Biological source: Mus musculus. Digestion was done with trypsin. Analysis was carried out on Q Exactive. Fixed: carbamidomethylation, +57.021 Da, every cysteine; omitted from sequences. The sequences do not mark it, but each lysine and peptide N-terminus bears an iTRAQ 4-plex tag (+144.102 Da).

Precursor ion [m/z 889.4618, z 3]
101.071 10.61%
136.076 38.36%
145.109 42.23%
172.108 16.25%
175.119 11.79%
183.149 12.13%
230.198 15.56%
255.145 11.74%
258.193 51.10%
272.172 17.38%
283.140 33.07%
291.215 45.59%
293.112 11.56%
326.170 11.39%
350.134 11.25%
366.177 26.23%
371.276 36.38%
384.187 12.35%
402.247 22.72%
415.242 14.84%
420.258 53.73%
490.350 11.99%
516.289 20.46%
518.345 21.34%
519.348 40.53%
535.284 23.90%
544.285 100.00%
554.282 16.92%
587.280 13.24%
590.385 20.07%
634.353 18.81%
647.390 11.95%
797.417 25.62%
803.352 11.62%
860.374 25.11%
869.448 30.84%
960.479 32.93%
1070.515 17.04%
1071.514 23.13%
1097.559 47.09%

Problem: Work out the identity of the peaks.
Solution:
ion	m/z
Q immonium	101.07
Y immonium	136.08
cleaved tag	145.11
int. PGQ	283.14
y1	291.22
int. PLD	326.17
int. PGQT	384.19
y2-H2O	402.25
b3	415.24
y2	420.26
a4	516.29
y3	535.28
b4	544.29
int. PLDLD	554.28
y4	634.35
y5	797.42
b7	869.45
y6	960.48
b9	1097.56

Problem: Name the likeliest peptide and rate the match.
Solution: VNGEPLDLDPGQTLIYYVDEK
Confidence in the match: very strong

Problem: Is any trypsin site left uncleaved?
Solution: Zero missed sites.

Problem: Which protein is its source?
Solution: Epithelial cell adhesion molecule (Epcam, Q99JW5), residues 236 to 256 (shared; other genes: 1).

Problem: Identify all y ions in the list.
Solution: y1, y2, y3, y4, y5 and y6.

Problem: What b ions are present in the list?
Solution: b3, b4, b7 and b9.